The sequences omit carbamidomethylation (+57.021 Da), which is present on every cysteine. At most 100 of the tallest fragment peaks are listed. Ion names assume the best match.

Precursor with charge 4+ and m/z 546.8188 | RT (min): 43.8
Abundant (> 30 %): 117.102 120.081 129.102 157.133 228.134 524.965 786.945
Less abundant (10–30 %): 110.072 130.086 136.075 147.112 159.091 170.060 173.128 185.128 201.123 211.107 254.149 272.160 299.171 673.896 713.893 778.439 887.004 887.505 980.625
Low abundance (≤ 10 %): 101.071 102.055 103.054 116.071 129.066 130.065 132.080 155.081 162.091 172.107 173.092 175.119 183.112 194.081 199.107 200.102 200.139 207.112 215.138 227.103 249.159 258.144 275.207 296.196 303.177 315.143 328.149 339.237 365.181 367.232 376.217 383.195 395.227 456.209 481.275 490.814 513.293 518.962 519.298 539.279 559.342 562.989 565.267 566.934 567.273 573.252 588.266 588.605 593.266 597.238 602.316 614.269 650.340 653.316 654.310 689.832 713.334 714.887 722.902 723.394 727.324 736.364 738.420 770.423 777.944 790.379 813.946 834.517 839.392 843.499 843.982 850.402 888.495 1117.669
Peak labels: 786.945 (y13++); 228.134 (b2+); 524.965 (y13+++); 129.102 (y1-H2O+); 110.072 (Imm-H); 887.505 (y15++ iso1); 211.107 (b2-NH3+); 980.625 (y8+); 147.112 (y1+); 299.171 (b3+); 887.004 (y15++); 254.149 (internal-ALS-H2O); 272.160 (internal-ALS); 130.086 (y1-NH3+); 673.896 (y11++); 778.439 (y13-NH3++); 593.266 (internal-PETQH); 738.420 (y12++); 101.071 (Imm-Q); 777.944 (y13-H2O++); 490.814 (y8++); 456.209 (internal-PETQ); 275.207 (y2+); 1117.669 (y9+); 559.342 (y9++); 200.139 (a2+); 102.055 (Imm-E); 328.149 (internal-PET); 481.275 (b5-H2O+); 395.227 (b4-NH3+)
Ranked matches:
1) VQALSLPETQHPERPLLKK (0.99)
Modified residues: none
Formula: C98H166N28O28
Explained intensity: 46%
Protein: Spermatogenesis-associated protein 31C2 (SPATA31C2, B4DYI2)
Location: 386-404
Neutral mass: 2183.246 Da

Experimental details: Organism: Homo sapiens. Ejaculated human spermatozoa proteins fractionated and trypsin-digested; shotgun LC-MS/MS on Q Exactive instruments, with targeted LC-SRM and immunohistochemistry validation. Experimental condition: material: ejaculated spermatozoa. Digestion protease: trypsin. The technique used to fragment the peptides was HCD.